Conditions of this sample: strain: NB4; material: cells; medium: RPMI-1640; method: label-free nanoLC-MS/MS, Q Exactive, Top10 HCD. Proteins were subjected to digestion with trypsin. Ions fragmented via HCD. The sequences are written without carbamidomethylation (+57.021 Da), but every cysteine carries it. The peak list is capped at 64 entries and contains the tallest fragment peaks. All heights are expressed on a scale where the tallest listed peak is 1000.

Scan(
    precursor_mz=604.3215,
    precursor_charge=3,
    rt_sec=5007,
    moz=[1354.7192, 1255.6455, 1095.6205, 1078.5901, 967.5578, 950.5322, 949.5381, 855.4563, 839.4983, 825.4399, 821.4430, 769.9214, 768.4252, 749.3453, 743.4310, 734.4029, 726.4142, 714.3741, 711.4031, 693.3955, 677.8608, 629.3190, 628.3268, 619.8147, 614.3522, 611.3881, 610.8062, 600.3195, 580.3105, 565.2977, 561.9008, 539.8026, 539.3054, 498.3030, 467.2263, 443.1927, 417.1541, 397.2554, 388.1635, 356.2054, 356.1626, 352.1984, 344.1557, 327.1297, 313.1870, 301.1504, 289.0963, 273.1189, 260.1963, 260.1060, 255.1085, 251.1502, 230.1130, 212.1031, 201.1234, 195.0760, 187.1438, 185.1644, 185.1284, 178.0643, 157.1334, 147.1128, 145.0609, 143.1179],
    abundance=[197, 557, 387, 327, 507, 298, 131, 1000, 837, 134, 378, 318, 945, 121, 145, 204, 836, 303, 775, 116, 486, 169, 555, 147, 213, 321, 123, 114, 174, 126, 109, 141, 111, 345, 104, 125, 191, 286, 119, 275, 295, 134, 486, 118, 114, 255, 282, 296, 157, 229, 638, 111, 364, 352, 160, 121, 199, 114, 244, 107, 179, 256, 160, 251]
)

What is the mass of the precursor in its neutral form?
1809.943 Da [(m/z − 1.00728) × 3].

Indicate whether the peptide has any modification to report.
Yes: carbamylation on the N-terminus.

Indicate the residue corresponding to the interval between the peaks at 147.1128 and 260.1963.
Taking the difference yields 113.0835, in agreement with leucine or isoleucine (L/I), residue mass 113.0841.

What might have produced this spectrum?
(+43.01)-TQAIVCQQLDLTHLK
Confidence: secure

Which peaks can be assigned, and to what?
145.0609 (b1); 147.1128 (y1); 157.1334 (AI-CO internal); 185.1284 (AI internal); 251.1502 (HL internal); 255.1085 (b2-H2O); 260.1060 (VC internal); 260.1963 (y2); 273.1189 (b2); 289.0963 (CQ internal); 313.1870 (QAI internal); 327.1297 (b3-NH3); 344.1557 (b3); 352.1984 (LTH internal); 388.1635 (VCQ internal); 397.2554 (y3); 417.1541 (CQQ internal); 467.2263 (DLTH internal); 498.3030 (y4); 539.3054 (y9-H2O 2+); 539.8026 (y9-NH3 2+); 611.3881 (y5); 619.8147 (y10-NH3 2+); 628.3268 (y10 2+); 677.8608 (y11 2+); 726.4142 (y6); 734.4029 (y12 2+); 769.9214 (y13 2+); 825.4399 (y14-NH3 2+); 839.4983 (y7); 949.5381 (y8-H2O); 950.5322 (y8-NH3); 967.5578 (y8); 1078.5901 (y9-NH3); 1095.6205 (y9); 1255.6455 (y10); 1354.7192 (y11)

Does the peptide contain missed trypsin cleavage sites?
Missed cleavages: none.

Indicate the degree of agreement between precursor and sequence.
Theoretical m/z 604.3208; mass error +1.1 ppm.

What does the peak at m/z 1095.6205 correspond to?
The ion observed at m/z 1095.6205 is y9. It represents the last 9 residues (QQLDLTHLK), charge 1+.

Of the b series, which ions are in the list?
b1, b2 and b3.